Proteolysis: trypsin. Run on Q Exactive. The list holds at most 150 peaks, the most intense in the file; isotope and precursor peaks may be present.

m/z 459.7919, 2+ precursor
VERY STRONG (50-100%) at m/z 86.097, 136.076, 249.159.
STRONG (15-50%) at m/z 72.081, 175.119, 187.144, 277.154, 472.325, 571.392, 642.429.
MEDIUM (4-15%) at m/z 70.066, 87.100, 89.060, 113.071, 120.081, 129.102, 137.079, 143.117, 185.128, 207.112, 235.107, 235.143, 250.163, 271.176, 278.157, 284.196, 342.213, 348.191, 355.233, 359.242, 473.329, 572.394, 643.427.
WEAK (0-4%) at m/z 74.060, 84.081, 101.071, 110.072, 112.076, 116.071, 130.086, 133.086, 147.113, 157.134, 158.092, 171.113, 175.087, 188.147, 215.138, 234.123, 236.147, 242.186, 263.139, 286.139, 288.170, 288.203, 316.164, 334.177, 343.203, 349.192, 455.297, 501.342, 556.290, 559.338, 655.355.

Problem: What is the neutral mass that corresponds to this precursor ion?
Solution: With 1.00728 as the proton mass, (m/z − 1.00728) × 2 = 917.569 Da.

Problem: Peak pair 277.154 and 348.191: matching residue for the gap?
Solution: A gap of 71.037 fits alanine (A), residue mass 71.037.

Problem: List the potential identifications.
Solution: LYAVLALR (99%)

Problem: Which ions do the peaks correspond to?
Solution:
  72.081 Imm-V
  86.097 Imm-L/I
  87.100 Imm-L/I M+1
  136.076 Imm-Y
  137.079 Imm-Y M+1
  143.117 int AV-CO
  157.134 int LA-CO
  158.092 y1-NH3
  171.113 int AV
  175.119 y1
  185.128 int LA
  207.112 int YA-CO
  235.107 int YA
  249.159 a2
  250.163 a2 M+1
  271.176 y2-NH3
  277.154 b2
  278.157 b2 M+1
  284.196 int AVL
  288.203 y2
  334.177 int YAV
  342.213 y3-NH3
  348.191 b3
  349.192 b3 M+1
  355.233 int AVLA
  359.242 y3
  455.297 y4-NH3
  472.325 y4
  473.329 y4 M+1
  571.392 y5
  572.394 y5 M+1
  642.429 y6
  643.427 y6 M+1

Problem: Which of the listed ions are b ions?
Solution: b2 and b3.

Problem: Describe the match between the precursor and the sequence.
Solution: Since the calculated m/z is 459.7922, the error works out to -0.6 ppm.

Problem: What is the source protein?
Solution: DUF262 domain-containing protein (APX06_22820, A0A5Z5MSH9), residues 408 to 415; the same sequence is also encoded elsewhere (other genes: 2).